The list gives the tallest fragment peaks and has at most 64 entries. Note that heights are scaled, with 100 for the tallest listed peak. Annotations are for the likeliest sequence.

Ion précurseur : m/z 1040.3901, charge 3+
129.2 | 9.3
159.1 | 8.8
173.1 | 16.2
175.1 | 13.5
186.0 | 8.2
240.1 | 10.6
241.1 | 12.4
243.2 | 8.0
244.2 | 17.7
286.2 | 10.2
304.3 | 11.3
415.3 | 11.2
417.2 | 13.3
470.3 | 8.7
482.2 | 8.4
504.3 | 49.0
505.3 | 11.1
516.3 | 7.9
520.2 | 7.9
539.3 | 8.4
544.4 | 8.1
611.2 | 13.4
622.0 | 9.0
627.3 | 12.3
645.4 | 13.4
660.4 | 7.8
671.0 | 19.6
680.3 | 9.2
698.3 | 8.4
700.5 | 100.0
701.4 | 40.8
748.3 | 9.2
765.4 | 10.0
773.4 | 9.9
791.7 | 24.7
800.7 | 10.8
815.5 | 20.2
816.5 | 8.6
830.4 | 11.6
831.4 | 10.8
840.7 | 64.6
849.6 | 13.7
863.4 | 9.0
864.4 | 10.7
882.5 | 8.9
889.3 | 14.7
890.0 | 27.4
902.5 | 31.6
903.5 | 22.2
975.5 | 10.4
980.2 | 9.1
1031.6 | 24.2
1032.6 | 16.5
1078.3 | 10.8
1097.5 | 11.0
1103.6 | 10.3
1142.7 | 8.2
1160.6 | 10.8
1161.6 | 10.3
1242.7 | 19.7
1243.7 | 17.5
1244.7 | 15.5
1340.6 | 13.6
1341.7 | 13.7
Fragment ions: 175.1 -> y1, 304.3 -> y2, 417.2 -> y3, 504.3 -> y4, 700.5 -> y6, 815.5 -> y7, 902.5 -> y8, 1031.6 -> y9, 1160.6 -> y10, 840.7 -> y14 2+, 889.3 -> y15 2+, 173.1 -> b2, 286.2 -> b3, 415.3 -> b4, 516.3 -> b5, 645.4 -> b6, 975.5 -> b9, 627.3 -> b6-H2O, 1341.7 -> b13-H3PO4, 505.3 -> y4 isotope, 701.4 -> y6 isotope, 816.5 -> y7 isotope, 903.5 -> y8 isotope, 1032.6 -> y9 isotope
Top hit: TALETESQDS[Phospho]AEPS[Phospho]GS[Phospho]EEESDPVSLER - favoured, 75%; else TALETES[Phospho]QDSAEPS[Phospho]GS[Phospho]EEESDPVSLER - outside chance, 20%
Organism: Homo sapiens

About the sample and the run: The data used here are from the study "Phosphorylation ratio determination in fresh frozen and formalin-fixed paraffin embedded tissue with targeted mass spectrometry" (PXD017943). The biological source of the sample is Homo sapiens. Instrument of acquisition: Orbitrap Fusion Lumos. Fragments were measured at unit resolution, so match them within 0.5 m/z.